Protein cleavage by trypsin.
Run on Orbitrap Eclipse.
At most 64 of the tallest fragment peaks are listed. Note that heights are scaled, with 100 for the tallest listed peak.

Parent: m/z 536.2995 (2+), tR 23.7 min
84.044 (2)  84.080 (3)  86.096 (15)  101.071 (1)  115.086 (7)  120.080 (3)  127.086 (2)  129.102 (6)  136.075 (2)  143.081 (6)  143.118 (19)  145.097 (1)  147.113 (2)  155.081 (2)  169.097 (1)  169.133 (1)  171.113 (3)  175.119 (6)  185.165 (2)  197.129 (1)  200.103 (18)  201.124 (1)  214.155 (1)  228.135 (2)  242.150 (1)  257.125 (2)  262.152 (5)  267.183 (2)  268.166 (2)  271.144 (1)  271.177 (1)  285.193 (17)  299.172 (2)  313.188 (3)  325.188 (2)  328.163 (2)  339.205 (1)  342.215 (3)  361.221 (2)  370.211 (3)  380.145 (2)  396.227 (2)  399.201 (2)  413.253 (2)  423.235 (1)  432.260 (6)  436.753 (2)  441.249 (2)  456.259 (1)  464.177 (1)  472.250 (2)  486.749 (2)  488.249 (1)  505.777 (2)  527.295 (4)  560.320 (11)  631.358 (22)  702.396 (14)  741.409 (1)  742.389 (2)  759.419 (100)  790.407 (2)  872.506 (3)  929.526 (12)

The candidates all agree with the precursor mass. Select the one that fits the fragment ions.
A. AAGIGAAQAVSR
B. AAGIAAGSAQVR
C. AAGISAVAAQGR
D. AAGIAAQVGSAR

It is A, AAGIGAAQAVSR.

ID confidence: high
Fragment matches: {"84.04": "Imm-Q-NH3", "86.10": "Imm-L/I", "101.07": "Imm-Q", "115.09": "a2", "143.08": "b2", "143.12": "int GI-CO", "171.11": "int GI", "175.12": "y1", "200.10": "b3", "228.14": "int GIG", "242.15": "int AGI", "262.15": "y2", "271.14": "int AAQ", "285.19": "a4", "299.17": "int QAV", "313.19": "b4", "328.16": "int GAAQ", "342.22": "a5", "361.22": "y3", "370.21": "b5", "413.25": "a6", "423.24": "b6-H2O", "432.26": "y4", "436.75": "y9^2", "441.25": "b6", "456.26": "y10-H2O^2", "527.30": "prec-H2O^2", "560.32": "y5", "631.36": "y6", "702.40": "y7", "741.41": "y8-H2O", "742.39": "y8-NH3", "759.42": "y8", "872.51": "y9", "929.53": "y10"}